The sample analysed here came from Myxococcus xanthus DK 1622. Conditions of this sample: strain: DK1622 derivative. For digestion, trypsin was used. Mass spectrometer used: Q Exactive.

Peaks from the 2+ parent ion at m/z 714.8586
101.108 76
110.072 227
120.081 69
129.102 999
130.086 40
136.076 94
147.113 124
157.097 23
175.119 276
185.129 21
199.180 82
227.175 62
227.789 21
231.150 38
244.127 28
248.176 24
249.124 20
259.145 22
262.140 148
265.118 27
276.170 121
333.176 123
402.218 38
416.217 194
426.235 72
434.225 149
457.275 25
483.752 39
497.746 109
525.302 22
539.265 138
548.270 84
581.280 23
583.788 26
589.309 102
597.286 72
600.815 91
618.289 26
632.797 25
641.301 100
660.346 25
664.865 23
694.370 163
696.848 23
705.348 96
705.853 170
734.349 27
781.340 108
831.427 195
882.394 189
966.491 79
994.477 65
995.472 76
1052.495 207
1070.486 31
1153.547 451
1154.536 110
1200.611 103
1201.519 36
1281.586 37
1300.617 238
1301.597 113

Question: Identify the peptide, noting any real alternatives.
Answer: KFTGLTYQEADR
Certainty: 99%

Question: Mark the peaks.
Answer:
a1: 101.108
Imm-F: 120.081
Imm-Y: 136.076
y1: 175.119
a2: 248.176
b2-NH3: 259.145
b2: 276.170
y5: 618.289
prec-H2O++: 705.853
y6: 781.340
y7: 882.394
y8: 995.472
y9: 1052.495
y10: 1153.547
y11: 1300.617
Likely interfering peptide: RFNYLHYTADK/2 at m/z 714.36, with y1 147.113, y2 262.140, y3 333.176, y4 434.225, b4 581.280, y5 597.286, b5 694.370, y6 734.349, b6 831.427